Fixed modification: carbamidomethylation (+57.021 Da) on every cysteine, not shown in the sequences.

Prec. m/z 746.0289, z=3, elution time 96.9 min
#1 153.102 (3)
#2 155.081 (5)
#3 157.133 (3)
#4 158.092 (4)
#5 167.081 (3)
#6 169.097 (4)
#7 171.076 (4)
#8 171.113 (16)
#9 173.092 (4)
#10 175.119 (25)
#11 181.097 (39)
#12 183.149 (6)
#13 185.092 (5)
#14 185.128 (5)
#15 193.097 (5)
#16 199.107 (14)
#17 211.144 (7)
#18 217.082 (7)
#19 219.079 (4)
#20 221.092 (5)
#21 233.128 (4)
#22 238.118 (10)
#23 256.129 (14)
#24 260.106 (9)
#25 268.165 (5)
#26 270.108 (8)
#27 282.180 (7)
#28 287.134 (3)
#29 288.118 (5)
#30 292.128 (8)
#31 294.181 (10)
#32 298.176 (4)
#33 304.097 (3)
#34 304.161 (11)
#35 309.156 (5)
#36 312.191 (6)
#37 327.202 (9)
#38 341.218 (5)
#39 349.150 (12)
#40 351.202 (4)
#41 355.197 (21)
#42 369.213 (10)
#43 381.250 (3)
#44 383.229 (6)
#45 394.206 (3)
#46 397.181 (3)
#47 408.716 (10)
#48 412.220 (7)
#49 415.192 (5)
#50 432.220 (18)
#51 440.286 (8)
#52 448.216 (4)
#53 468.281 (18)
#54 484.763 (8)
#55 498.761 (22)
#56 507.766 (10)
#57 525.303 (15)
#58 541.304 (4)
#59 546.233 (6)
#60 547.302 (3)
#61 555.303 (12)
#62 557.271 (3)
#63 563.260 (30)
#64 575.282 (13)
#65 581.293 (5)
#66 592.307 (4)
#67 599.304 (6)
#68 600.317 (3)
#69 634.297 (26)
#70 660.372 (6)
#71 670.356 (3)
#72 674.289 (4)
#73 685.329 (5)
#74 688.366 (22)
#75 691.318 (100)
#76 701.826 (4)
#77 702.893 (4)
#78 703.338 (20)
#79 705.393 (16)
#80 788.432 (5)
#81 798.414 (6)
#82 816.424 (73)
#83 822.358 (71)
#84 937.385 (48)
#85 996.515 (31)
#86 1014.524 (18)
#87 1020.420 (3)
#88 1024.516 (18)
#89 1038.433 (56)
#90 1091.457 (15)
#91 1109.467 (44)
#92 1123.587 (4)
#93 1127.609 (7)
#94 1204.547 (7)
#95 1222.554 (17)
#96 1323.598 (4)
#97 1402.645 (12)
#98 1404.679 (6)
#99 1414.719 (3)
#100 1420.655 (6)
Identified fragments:
* 155.081 = internal-AT-H2O
* 157.133 = internal-LA-CO
* 158.092 = y1-NH3
* 167.081 = internal-PS-H2O
* 171.113 = internal-AV
* 173.092 = internal-AT
* 175.119 = y1
* 181.097 = internal-PT-H2O
* 183.149 = a2
* 185.092 = internal-PS
* 185.128 = internal-LA
* 193.097 = internal-GY-CO
* 199.107 = internal-PT
* 211.144 = b2
* 217.082 = internal-TD
* 221.092 = internal-GY
* 238.118 = internal-PSA-H2O
* 256.129 = internal-PSA
* 260.106 = internal-MQ
* 270.108 = internal-ATD-H2O
* 287.134 = y2-NH3
* 288.118 = internal-ATD
* 292.128 = internal-YQ
* 294.181 = internal-PTL-H2O
* 298.176 = b3
* 304.097 = internal-DMG
* 304.161 = y2
* 312.191 = internal-PTL
* 341.218 = a4
* 349.150 = internal-GYQ
* 351.202 = b4-H2O
* 355.197 = internal-PSAV
* 369.213 = b4
* 383.229 = internal-PTLA
* 412.220 = internal-PSAVG
* 415.192 = y3-NH3
* 432.220 = y3
* 440.286 = a5
* 448.216 = internal-VGYQ
* 468.281 = b5
* 525.303 = b6
* 546.233 = y4-NH3
* 563.260 = y4
* 575.282 = internal-PSAVGY
* 599.304 = internal-PTLATD
* 634.297 = y5
* 660.372 = a7
* 670.356 = b7-H2O
* 674.289 = y6-NH3
* 688.366 = b7
* 691.318 = y6
* 701.826 = y13-H2O 2+
* 788.432 = a8
* 798.414 = b8-H2O
* 816.424 = b8
* 822.358 = y7
* 937.385 = y8
* 996.515 = b10-H2O
* 1014.524 = b10
* 1020.420 = y9-H2O
* 1038.433 = y9
* 1091.457 = y10-H2O
* 1109.467 = y10
* 1127.609 = b11
* 1204.547 = y11-H2O
* 1222.554 = y11
* 1323.598 = y12
* 1402.645 = y13-H2O
* 1414.719 = b14
* 1420.655 = y13
Peptide candidates:
1. IPSAVGYQPTLATDMGAMQER	0.98
Share of listed intensity explained: 83%
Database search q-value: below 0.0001
Stretches of unproven order: I1-P2

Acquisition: Organisms in this study: Alteromonas macleodii and Ruegeria pomeroyi DSS-3. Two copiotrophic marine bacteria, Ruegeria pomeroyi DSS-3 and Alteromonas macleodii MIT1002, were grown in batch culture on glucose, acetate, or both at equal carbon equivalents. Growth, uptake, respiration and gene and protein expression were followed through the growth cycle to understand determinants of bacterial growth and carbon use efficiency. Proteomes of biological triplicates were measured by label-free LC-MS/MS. Sample details: strain: DSS-3; material: cells; medium: glucose + acetate. The digest was prepared with trypsin. The spectra were recorded on Orbitrap Fusion.